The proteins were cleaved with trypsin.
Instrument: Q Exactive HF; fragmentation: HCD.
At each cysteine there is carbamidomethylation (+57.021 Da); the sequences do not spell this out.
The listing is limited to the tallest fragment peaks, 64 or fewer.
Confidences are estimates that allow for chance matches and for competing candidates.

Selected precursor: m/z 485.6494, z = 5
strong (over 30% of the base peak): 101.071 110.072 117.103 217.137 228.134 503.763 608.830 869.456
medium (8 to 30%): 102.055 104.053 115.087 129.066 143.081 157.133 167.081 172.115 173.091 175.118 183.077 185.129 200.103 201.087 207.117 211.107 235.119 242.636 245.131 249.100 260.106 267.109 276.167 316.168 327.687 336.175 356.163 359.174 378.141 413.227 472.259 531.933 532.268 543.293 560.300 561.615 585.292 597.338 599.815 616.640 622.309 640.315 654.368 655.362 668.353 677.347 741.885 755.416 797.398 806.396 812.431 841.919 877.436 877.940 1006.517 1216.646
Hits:
- VQMLAQAAEEHPLHGGTGIAHTR | near certain, 99%
Modifications: none
Chemical formula: C103H166N34O32S
Monoisotopic mass: 2423.2128 Da
Mass error: -0.9 ppm
Share of listed intensity explained: 87%
Bonds covered: 21 of 22
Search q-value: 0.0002
Peaks accounted for: 110.072 imm(H) | 228.134 b2 | 217.137 ML-CO internal | 503.763 y10^2+ | 869.456 y9 | 608.830 y12^2+ | 101.071 imm(Q) | 359.174 b3 | 413.227 y3 | 200.103 AQ internal | 654.368 y6 | 599.815 y12-H2O^2+ | 245.131 ML internal | 1216.646 y12 | 677.347 y13^2+ | 1006.517 y10 | 104.053 imm(M) | 211.107 b2-NH3 | 115.087 AA-CO internal | 276.167 y2 | 812.431 y8 | 561.615 y16^3+ | 267.109 EH internal | 877.940 y17^2+ 13C | 207.117 y3^2+ | 806.396 y15^2+ | 175.118 y1 | 543.293 b5 | 157.133 LA-CO internal | 472.259 b4 | 668.353 y13-H2O^2+ | 316.168 MLA internal | 173.091 AE-CO internal | 585.292 y17^3+ | 877.436 y17^2+ | 185.129 LA internal | 183.077 AE-H2O internal | 102.055 imm(E) | 841.919 y16^2+ | 143.081 AA internal | 235.119 HP internal | 327.687 y6^2+ | 755.416 y7 | 741.885 y14^2+ | 336.175 y10^3+ | 560.300 y11^2+ | 242.636 y4^2+ | 249.100 EH-H2O internal | 260.106 QM internal | 797.398 y15-H2O^2+ | 201.087 AE internal | 597.338 y5